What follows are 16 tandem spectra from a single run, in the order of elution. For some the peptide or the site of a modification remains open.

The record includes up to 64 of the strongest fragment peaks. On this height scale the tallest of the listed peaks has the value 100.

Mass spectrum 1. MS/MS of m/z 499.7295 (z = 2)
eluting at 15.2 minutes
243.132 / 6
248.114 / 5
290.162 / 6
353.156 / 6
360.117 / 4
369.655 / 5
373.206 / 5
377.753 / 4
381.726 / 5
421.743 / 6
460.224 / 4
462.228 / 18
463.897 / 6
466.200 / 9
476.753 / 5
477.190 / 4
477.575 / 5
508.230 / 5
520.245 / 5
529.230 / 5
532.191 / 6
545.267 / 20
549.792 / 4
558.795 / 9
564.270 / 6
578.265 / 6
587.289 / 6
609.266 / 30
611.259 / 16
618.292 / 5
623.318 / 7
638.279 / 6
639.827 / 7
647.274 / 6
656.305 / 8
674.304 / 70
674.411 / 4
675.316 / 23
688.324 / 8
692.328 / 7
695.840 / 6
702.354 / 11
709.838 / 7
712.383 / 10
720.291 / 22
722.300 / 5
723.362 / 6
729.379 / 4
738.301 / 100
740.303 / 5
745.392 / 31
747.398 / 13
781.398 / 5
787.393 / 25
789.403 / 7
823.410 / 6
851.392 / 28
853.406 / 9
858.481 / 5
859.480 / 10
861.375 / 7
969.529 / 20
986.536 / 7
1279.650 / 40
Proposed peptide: FIEM(ox)TGER
Confidence: 0.99
Modified residues: oxidation on M4
Intensity explained: 43%
Residues the ladder does not order: G6-R8
Peak identities: 369.655 -> y(6)²⁺, 462.228 -> y(4), 545.267 -> y(5)-CH4SO, 609.266 -> y(5), 638.279 -> b(5), 674.304 -> y(6)-CH4SO, 720.291 -> y(6)-H2O, 738.301 -> y(6), 787.393 -> y(7)-CH4SO, 851.392 -> y(7)

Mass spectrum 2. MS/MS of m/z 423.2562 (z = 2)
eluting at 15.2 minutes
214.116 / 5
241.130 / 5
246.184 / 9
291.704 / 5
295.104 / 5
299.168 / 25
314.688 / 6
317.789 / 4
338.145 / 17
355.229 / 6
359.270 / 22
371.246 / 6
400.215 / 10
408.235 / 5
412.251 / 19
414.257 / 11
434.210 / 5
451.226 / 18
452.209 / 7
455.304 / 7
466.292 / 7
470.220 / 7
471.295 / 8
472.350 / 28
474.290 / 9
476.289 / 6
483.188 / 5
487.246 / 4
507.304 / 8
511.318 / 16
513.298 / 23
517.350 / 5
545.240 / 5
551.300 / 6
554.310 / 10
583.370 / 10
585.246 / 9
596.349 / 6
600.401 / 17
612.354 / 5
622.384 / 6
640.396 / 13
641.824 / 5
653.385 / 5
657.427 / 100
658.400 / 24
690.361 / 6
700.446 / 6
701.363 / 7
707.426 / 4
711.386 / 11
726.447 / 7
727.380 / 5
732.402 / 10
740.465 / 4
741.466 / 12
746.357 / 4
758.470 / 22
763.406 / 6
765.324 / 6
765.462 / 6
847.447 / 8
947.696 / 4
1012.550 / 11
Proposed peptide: STGQIIVK
Confidence: 0.99
Modified residues: none
Intensity explained: 44%
Residues the ladder does not order: V7-K8
Peak identities: 246.184 -> y(2), 299.168 -> int. GQI, 359.270 -> y(3), 400.215 -> int. TGQI, 412.251 -> int. GQII, 414.257 -> precursor-H2O²⁺, 470.220 -> b(5)-NH3, 472.350 -> y(4), 487.246 -> b(5), 583.370 -> y(5)-NH3, 600.401 -> y(5), 640.396 -> y(6)-NH3, 657.427 -> y(6), 740.465 -> y(7)-H2O, 758.470 -> y(7)

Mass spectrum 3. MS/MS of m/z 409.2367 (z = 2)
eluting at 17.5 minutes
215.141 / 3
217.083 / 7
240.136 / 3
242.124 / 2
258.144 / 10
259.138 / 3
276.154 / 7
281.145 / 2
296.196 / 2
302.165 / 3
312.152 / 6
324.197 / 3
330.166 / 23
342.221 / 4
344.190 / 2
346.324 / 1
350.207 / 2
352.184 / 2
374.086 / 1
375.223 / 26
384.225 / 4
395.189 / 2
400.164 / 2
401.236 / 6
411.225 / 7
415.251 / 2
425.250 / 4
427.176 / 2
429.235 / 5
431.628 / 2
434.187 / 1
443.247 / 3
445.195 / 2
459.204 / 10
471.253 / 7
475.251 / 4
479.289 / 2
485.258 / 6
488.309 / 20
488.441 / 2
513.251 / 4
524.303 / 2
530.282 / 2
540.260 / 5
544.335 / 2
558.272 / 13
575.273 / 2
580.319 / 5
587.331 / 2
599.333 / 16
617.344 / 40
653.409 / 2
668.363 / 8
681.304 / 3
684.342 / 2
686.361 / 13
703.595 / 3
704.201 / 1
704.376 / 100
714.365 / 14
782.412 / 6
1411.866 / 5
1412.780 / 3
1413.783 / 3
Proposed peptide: LSEIVEK
Confidence: 0.99
Modified residues: none
Intensity explained: 61%
Residues the ladder does not order: E6-K7
Peak identities: 217.083 -> int. SE, 258.144 -> y(2)-H2O, 276.154 -> y(2), 302.165 -> a(3), 312.152 -> b(3)-H2O, 330.166 -> b(3), 375.223 -> y(3), 415.251 -> a(4), 429.235 -> int. SEIV, 443.247 -> b(4), 488.309 -> y(4), 524.303 -> b(5)-H2O, 599.333 -> y(5)-H2O, 617.344 -> y(5), 686.361 -> y(6)-H2O, 704.376 -> y(6)

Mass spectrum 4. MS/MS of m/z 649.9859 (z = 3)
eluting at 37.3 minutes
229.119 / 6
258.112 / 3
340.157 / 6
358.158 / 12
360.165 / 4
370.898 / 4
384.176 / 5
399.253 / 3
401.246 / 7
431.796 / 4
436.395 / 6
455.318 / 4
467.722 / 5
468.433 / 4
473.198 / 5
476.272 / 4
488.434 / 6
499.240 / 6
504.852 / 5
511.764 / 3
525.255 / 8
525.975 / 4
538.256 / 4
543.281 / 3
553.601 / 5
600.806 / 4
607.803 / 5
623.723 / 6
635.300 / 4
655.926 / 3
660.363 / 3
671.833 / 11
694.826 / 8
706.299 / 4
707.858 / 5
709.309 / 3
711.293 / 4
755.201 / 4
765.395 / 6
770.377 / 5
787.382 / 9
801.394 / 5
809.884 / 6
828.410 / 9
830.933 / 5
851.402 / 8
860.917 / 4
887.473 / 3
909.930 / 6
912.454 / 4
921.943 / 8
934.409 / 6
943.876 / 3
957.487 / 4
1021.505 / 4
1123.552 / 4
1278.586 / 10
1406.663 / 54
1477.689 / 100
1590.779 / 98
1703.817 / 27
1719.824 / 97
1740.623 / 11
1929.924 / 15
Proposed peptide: DLELAQEQAVANM(ox)RESK
Confidence: 0.90
Modified residues: oxidation on M13
Intensity explained: 58%
Residues the ladder does not order: D1-L2, E7-Q8, A9-V10, A11-K17
Peak identities: 229.119 -> b(2), 358.158 -> b(3), 694.826 -> y(12)-H2O²⁺, 787.382 -> y(14)-NH3²⁺, 851.402 -> y(7), 1021.505 -> y(9), 1278.586 -> y(11), 1406.663 -> y(12), 1477.689 -> y(13), 1590.779 -> y(14), 1719.824 -> y(15)

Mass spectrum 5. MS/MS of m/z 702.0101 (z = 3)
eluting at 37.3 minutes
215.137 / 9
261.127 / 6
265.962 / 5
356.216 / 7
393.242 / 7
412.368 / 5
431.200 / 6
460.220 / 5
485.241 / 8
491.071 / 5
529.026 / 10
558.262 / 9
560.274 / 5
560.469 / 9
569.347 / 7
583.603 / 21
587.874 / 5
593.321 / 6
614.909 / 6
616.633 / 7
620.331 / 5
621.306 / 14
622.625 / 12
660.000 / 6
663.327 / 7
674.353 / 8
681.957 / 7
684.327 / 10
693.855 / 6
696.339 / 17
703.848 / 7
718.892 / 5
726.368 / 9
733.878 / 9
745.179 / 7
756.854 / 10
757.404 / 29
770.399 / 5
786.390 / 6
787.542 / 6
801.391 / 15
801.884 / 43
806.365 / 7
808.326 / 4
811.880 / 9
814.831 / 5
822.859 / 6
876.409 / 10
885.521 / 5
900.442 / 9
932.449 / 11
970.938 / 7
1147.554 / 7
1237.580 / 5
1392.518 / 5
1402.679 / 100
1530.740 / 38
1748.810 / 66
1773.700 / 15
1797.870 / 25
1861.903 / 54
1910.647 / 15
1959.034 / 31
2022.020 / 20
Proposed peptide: EIIM(ox)AQPDM(ox)ASKPAEIAEK
Confidence: 0.90
Modified residues: oxidation on M4 and oxidation on M9
Intensity explained: 43%
Residues the ladder does not order: E1-I2, P7-K12, P13-K19
Peak identities: 215.137 -> a(2), 261.127 -> int. IM(ox), 356.216 -> b(3), 460.220 -> int. IM(ox)AQ, 485.241 -> b(4)-H2O, 621.306 -> y(17)³⁺, 696.339 -> precursor-NH3³⁺, 757.404 -> y(7), 801.391 -> y(15)²⁺, 1402.679 -> y(13), 1530.740 -> y(14), 1748.810 -> y(16), 1861.903 -> y(17)

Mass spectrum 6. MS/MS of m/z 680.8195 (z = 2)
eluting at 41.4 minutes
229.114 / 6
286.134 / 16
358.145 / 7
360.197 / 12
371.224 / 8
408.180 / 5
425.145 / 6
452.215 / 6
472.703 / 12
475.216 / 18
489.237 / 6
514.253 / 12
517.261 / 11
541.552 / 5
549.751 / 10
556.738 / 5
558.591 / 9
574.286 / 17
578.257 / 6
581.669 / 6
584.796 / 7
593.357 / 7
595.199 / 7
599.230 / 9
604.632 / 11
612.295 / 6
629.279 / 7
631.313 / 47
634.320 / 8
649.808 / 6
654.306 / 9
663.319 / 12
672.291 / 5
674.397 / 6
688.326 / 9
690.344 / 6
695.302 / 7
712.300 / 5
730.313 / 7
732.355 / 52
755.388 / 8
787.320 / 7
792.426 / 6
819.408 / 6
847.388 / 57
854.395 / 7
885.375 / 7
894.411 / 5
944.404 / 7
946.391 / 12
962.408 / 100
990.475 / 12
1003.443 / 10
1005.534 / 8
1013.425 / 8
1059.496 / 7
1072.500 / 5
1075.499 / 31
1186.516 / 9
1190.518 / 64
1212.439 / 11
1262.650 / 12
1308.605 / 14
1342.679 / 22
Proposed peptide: GLDLDDTGVDNAR
Confidence: 0.99
Modified residues: none
Intensity explained: 56%
Residues the ladder does not order: G1-L2, N11-A12
Peak identities: 286.134 -> b(3), 360.197 -> y(3), 472.703 -> y(9)-H2O²⁺, 475.216 -> y(4), 514.253 -> b(5), 574.286 -> y(5), 629.279 -> b(6), 631.313 -> y(6), 672.291 -> precursor-NH3²⁺, 712.300 -> b(7)-H2O, 730.313 -> b(7), 732.355 -> y(7), 847.388 -> y(8), 944.404 -> y(9)-H2O, 962.408 -> y(9), 1075.499 -> y(10), 1186.516 -> b(12), 1190.518 -> y(11)

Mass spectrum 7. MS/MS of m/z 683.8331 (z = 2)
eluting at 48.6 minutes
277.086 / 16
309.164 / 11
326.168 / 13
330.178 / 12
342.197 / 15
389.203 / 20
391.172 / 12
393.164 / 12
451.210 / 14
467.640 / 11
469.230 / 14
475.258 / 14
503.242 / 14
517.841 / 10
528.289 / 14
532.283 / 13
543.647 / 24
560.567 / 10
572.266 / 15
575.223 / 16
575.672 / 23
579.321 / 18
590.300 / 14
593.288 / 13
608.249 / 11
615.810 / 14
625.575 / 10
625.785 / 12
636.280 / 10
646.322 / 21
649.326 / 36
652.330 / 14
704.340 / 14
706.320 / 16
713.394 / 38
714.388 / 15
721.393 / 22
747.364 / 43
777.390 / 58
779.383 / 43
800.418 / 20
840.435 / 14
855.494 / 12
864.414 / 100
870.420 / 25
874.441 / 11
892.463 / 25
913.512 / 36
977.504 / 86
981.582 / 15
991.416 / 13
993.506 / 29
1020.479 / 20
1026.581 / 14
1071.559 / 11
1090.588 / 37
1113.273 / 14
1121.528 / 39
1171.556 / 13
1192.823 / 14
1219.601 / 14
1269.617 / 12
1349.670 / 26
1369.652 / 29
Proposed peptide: M(ox)ELLSGAEM(ox)VVR
Confidence: 0.90
Modified residues: oxidation on M1 and oxidation on M9
Intensity explained: 35%
Residues the ladder does not order: M1-E2, G6-A7, E8-R12
Peak identities: 277.086 -> b(2), 326.168 -> b(3)-CH4SO, 389.203 -> y(7)²⁺, 572.266 -> b(5)-H2O, 649.326 -> y(5), 713.394 -> y(7)-CH4SO, 777.390 -> y(7), 800.418 -> y(8)-CH4SO, 864.414 -> y(8), 913.512 -> y(9)-CH4SO, 977.504 -> y(9), 1090.588 -> y(10)

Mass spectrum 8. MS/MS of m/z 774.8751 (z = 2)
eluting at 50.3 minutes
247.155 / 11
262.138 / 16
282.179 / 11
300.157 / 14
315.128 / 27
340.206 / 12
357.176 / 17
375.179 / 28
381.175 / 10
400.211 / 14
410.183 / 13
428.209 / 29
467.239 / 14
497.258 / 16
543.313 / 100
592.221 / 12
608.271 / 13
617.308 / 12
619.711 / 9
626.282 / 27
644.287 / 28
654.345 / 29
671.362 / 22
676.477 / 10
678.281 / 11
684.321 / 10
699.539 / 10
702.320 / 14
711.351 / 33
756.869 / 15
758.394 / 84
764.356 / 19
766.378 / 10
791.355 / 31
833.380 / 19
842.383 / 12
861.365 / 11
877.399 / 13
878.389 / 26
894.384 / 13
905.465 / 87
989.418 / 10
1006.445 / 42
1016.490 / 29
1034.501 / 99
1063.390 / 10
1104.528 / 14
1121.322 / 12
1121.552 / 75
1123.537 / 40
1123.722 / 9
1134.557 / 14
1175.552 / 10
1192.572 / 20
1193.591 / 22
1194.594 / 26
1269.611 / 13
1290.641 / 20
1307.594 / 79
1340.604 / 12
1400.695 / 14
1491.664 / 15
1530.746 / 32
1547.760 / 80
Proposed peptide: GAIDASEFSQPAIDK
Confidence: 0.99
Modified residues: none
Intensity explained: 57%
Residues the ladder does not order: G1-I3, P11-I13, D14-K15
Peak identities: 262.138 -> y(2), 282.179 -> int. PAI, 357.176 -> b(4), 428.209 -> b(5), 543.313 -> y(5), 626.282 -> b(7)-H2O, 644.287 -> b(7), 654.345 -> y(6)-NH3, 671.362 -> y(6), 702.320 -> y(13)-NH3²⁺, 758.394 -> y(7), 766.378 -> precursor-NH3²⁺, 791.355 -> b(8), 878.389 -> b(9), 905.465 -> y(8), 989.418 -> b(10)-NH3, 1006.445 -> b(10), 1016.490 -> y(9)-H2O, 1034.501 -> y(9), 1104.528 -> y(10)-NH3, 1121.552 -> y(10), 1175.552 -> y(11)-NH3, 1192.572 -> y(11), 1269.611 -> b(13)-H2O, 1307.594 -> y(12)

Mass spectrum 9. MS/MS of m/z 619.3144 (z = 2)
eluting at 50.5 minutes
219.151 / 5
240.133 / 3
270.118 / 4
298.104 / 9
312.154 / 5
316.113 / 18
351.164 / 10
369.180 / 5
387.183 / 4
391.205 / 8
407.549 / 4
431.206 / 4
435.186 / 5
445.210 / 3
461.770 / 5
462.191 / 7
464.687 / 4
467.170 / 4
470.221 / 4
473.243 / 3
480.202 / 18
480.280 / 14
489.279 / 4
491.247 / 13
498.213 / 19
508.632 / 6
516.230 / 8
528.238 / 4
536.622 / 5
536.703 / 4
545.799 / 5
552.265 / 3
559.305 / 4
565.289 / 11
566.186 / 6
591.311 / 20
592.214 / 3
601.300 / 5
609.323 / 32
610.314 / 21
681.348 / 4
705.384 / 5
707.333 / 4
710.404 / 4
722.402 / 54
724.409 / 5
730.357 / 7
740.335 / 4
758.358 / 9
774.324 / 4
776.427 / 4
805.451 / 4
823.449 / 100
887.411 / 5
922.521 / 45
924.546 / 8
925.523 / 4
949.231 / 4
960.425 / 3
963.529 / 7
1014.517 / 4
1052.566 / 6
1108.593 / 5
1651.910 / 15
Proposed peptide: EGEVTIEFVSK
Confidence: 0.99
Modified residues: none
Intensity explained: 63%
Residues the ladder does not order: G2-E3, F8-K11
Peak identities: 298.104 -> b(3)-H2O, 316.113 -> b(3), 461.770 -> y(8)²⁺, 480.280 -> y(4), 491.247 -> int. TIEF, 498.213 -> b(5)-H2O, 516.230 -> b(5), 545.799 -> y(10)-H2O²⁺, 591.311 -> y(5)-H2O, 609.323 -> y(5), 610.314 -> precursor-H2O²⁺, 705.384 -> y(6)-NH3, 722.402 -> y(6), 730.357 -> a(7), 740.335 -> b(7)-H2O, 758.358 -> b(7), 805.451 -> y(7)-H2O, 823.449 -> y(7), 887.411 -> b(8)-H2O, 922.521 -> y(8), 1108.593 -> y(10)

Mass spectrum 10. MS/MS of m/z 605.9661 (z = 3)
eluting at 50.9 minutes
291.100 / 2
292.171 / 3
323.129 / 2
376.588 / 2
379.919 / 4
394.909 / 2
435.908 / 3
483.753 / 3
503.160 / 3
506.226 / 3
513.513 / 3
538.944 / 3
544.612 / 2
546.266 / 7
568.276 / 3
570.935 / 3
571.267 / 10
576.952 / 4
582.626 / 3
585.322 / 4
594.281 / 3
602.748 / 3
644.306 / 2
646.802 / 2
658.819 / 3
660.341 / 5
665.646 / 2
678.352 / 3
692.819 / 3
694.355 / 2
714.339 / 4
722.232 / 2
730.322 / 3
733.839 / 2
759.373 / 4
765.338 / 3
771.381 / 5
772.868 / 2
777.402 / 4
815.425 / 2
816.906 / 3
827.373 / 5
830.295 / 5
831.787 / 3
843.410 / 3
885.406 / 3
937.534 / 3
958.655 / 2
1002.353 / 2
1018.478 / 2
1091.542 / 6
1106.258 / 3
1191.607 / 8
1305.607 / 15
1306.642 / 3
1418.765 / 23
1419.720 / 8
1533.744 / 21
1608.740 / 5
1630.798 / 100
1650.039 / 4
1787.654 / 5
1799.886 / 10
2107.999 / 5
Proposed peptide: ANPDIDVEWVRDGTTK
Confidence: 0.60
Not ruled out: something unlisted (0.40)
Peak identities: 660.341 -> y(6)-NH3, 1091.542 -> y(9), 1533.744 -> y(13), 1630.798 -> y(14)

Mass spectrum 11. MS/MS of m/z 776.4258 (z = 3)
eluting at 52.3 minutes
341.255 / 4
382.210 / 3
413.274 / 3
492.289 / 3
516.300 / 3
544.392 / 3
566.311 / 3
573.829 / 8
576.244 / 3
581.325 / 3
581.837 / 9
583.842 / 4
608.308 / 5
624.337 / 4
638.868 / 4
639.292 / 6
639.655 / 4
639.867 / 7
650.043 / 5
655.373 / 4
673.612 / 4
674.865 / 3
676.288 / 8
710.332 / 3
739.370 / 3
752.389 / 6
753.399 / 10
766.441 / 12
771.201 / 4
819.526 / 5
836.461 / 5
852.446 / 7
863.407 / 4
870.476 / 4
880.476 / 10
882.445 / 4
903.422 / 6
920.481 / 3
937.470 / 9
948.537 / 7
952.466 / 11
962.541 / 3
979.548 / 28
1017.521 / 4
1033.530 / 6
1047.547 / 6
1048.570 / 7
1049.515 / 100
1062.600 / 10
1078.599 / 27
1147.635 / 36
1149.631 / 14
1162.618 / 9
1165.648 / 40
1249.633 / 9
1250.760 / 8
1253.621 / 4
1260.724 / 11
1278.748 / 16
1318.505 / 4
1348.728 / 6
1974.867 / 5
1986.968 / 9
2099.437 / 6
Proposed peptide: LVKPAEQNVVSIPAEYNTVQK
Confidence: 0.90
Modified residues: none
Intensity explained: 61%
Residues the ladder does not order: L1-K3, P4-Q7, A14-E15, Y16-K21
Peak identities: 341.255 -> b(3), 639.867 -> b(12)²⁺, 674.865 -> y(12)²⁺, 676.288 -> int. PAEYNT, 752.389 -> y(6), 766.441 -> b(7), 863.407 -> y(7)-H2O, 880.476 -> b(8), 952.466 -> y(8), 962.541 -> b(9)-NH3, 979.548 -> b(9), 1049.515 -> y(9), 1078.599 -> b(10), 1147.635 -> b(11)-H2O, 1162.618 -> y(10), 1165.648 -> b(11), 1249.633 -> y(11), 1260.724 -> b(12)-H2O, 1278.748 -> b(12), 1348.728 -> y(12), 1986.968 -> y(18)

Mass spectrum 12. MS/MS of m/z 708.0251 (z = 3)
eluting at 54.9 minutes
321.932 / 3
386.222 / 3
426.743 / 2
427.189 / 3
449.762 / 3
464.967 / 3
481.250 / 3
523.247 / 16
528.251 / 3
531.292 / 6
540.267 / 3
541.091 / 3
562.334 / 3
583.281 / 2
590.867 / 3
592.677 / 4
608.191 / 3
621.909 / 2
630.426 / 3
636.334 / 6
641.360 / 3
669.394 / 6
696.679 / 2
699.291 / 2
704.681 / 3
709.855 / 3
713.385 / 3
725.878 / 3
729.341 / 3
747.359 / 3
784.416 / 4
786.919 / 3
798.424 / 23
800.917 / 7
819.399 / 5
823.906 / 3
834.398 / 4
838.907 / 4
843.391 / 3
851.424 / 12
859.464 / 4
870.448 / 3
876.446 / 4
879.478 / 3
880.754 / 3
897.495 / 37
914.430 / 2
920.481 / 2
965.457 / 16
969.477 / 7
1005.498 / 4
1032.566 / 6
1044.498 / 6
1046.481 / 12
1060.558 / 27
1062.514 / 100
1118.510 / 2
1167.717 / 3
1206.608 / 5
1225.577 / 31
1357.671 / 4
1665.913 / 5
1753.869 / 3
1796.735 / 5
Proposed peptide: LAGKAEVEVYPNSQLFGDGK
Confidence: 0.90
Modified residues: none
Intensity explained: 65%
Residues the ladder does not order: L1-A2, G3-V7, S13-Q14, F16-K20
Peak identities: 427.189 -> int. PNSQ, 523.247 -> y(5), 636.334 -> y(6), 669.394 -> b(7), 747.359 -> y(7)-NH3, 798.424 -> b(8), 834.398 -> y(8)-NH3, 851.424 -> y(8), 879.478 -> b(9)-H2O, 897.495 -> b(9), 965.457 -> y(9), 969.477 -> y(18)²⁺, 1032.566 -> a(10), 1044.498 -> y(10)-H2O, 1060.558 -> b(10), 1062.514 -> y(10), 1225.577 -> y(11)

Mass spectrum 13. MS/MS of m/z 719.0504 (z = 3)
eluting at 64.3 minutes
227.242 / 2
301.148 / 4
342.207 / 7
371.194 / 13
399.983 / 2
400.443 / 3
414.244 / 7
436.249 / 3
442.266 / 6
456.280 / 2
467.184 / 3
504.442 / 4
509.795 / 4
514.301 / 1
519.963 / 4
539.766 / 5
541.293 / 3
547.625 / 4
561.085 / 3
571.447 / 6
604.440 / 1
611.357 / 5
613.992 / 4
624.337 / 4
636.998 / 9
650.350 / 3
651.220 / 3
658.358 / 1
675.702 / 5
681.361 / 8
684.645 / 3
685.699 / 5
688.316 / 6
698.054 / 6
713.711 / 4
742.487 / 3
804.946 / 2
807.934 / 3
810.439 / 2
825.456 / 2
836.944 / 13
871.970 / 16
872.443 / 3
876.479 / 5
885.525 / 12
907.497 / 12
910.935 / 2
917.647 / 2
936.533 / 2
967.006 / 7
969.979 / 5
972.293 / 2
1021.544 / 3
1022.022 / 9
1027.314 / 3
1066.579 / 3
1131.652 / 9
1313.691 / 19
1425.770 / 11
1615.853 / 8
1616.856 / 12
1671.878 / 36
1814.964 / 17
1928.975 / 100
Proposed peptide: LLDAAGTSIPTRM(ox)WIAPPTK
Confidence: 0.90
Modified residues: oxidation on M13
Intensity explained: 49%
Residues the ladder does not order: T7-I9, P10-A16, P17-K20
Peak identities: 301.148 -> int. AAGT, 342.207 -> b(3), 371.194 -> int. LDAA, 442.266 -> y(4), 541.293 -> b(6), 624.337 -> b(7)-H2O, 681.361 -> y(19)³⁺, 807.934 -> y(14)²⁺, 871.970 -> y(16)²⁺, 907.497 -> y(17)²⁺, 1021.544 -> y(19)²⁺, 1313.691 -> y(11), 1671.878 -> y(15), 1928.975 -> y(18)

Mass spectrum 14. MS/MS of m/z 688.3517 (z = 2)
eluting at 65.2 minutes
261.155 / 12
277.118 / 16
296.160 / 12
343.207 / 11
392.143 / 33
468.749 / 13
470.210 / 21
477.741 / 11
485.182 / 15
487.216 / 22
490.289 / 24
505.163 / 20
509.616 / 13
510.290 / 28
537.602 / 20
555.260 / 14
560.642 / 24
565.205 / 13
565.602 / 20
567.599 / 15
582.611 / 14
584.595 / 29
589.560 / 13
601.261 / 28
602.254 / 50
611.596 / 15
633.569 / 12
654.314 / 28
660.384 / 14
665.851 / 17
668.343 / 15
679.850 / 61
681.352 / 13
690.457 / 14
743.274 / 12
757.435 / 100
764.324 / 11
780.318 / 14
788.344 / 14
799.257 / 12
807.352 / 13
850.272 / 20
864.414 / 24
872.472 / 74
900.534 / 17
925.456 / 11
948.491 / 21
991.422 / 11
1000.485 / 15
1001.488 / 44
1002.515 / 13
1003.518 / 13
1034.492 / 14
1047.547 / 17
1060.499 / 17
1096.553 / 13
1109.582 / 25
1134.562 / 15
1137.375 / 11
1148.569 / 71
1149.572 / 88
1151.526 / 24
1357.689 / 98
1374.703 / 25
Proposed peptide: QVFEDPVAELTK
Confidence: 0.90
Modified residues: none
Intensity explained: 21%
Residues the ladder does not order: Q1-V2, F3-D5, V7-K12
Peak identities: 392.143 -> int. FED, 487.216 -> b(4)-NH3, 660.384 -> y(6), 757.435 -> y(7), 1148.569 -> y(10), 1149.572 -> y(10) M+1

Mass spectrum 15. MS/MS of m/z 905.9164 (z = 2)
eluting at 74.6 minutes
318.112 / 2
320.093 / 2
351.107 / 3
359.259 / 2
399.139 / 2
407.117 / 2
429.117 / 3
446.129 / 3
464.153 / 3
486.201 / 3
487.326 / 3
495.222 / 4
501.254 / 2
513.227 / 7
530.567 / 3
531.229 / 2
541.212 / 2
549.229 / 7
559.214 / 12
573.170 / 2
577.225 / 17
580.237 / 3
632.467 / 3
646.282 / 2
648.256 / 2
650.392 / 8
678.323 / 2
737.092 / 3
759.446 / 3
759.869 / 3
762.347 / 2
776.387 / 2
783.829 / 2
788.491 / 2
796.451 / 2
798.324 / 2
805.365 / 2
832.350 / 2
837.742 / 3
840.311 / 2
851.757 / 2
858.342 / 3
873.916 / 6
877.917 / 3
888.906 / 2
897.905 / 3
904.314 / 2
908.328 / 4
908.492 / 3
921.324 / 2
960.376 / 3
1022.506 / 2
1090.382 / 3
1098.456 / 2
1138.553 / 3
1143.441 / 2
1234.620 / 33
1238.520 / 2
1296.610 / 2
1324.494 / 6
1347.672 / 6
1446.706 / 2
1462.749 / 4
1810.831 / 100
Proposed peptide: GSGM(ox)DLPDDWAYQIVK
Confidence: 0.90
Modified residues: oxidation on M4
Intensity explained: 60%
Residues the ladder does not order: G1-M4, P7-A11, I14-K16
Peak identities: 320.093 -> int. GM(ox)D, 359.259 -> y(3), 446.129 -> b(5)-H2O, 464.153 -> b(5), 487.326 -> y(4), 559.214 -> b(6)-H2O, 577.225 -> b(6), 650.392 -> y(5), 1143.441 -> b(11)-H2O, 1234.620 -> y(10), 1324.494 -> b(12), 1347.672 -> y(11), 1462.749 -> y(12), 1810.831 -> precursor

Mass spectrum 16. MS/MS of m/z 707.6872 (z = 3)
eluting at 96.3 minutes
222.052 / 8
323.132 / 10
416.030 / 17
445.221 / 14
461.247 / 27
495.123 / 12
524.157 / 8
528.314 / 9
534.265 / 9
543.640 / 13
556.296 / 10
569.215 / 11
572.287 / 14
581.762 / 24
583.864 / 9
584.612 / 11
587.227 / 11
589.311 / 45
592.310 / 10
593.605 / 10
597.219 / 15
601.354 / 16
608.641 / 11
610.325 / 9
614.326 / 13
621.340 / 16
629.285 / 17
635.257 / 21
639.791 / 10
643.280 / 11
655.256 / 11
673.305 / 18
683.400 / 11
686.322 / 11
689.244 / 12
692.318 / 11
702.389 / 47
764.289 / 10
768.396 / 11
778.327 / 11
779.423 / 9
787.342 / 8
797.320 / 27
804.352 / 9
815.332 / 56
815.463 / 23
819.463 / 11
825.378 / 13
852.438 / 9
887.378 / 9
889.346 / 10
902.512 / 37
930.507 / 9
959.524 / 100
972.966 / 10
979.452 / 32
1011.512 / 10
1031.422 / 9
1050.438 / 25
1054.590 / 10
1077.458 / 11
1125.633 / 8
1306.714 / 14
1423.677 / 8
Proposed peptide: AAEEGELDYALGSLIQWGAK
Confidence: 0.90
Modified residues: none
Intensity explained: 44%
Residues the ladder does not order: A1-E6, L7-D8, Y9-L11, W17-K20
Peak identities: 461.247 -> y(4), 569.215 -> b(6)-H2O, 572.287 -> y(5)-NH3, 587.227 -> b(6), 589.311 -> y(5), 702.389 -> y(6), 787.342 -> a(8), 797.320 -> b(8)-H2O, 815.332 -> b(8), 815.463 -> y(7), 852.438 -> y(16)-NH3²⁺, 902.512 -> y(8), 959.524 -> y(9), 1031.422 -> b(10)-H2O, 1054.590 -> y(10)-H2O, 1125.633 -> y(11)-H2O, 1306.714 -> y(12)

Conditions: For digestion, trypsin was used. Mass spectrometer: timsTOF Pro.